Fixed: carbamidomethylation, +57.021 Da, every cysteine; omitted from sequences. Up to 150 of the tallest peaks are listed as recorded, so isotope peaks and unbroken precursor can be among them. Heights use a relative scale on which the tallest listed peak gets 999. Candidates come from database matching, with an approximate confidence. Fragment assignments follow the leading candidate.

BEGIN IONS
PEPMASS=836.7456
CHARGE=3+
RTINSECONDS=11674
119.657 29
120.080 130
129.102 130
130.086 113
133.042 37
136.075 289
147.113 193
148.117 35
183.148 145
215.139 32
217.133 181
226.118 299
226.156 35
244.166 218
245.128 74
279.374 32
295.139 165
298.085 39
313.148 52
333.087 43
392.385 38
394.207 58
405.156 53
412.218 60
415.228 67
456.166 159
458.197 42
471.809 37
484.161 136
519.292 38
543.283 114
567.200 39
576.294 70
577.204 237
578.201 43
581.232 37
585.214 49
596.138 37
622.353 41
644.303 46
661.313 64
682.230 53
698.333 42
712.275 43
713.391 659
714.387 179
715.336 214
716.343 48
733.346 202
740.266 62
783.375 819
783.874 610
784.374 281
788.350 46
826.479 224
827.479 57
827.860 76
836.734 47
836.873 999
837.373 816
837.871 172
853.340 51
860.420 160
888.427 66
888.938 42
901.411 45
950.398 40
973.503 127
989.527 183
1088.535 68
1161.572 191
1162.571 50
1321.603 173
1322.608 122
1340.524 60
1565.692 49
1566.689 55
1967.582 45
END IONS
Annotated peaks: immonium F (120.080), y1-H2O (129.102), y1-NH3 (130.086), immonium C(cam) (133.042), immonium Y (136.075), y1 (147.113), y1 iso1 (148.117), int(PF-CO) (217.133), int(PQ) (226.118), y2-H2O (226.156), y2 (244.166), int(PF) (245.128), int(PQS-H2O) (295.139), int(PQS) (313.148), int(CGD) (333.087), int(PFC) (405.156), int(PQSV) (412.218), y4 (415.228), y5 (543.283), int(PFCGD) (577.204), int(PQSVPI) (622.353), y12^2+ (661.313), y7 (713.391), b7-H2O (715.336), b7-H2O iso1 (716.343), b7 (733.346), int(PFCGDY) (740.266), y14^2+ (783.375), y14^2+ iso1 (783.874), y14^2+ iso2 (784.374), y8 (826.479), y8 iso1 (827.479), y16^2+ (888.427), y9 (989.527), y11 (1161.572), y11 iso1 (1162.571), y12 (1321.603), y12 iso1 (1322.608)
What it could be:
1) ASYPQSVPIPFCGDYIGLQGNPK, near certain
Mods: only the fixed ones
Mass error: -0.2 ppm
Bond coverage: 11 of 22
Source protein: Unconventional myosin-Ia (MYO1A, Q9UBC5)
Measured neutral mass: 2507.215 Da

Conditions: Organism: Homo sapiens. Experimental condition: material: colorectal tissue, microdissected cells (FFPE); clinical group: normal mucosa. Proteolysis: trypsin. The spectra were recorded with HCD fragmentation.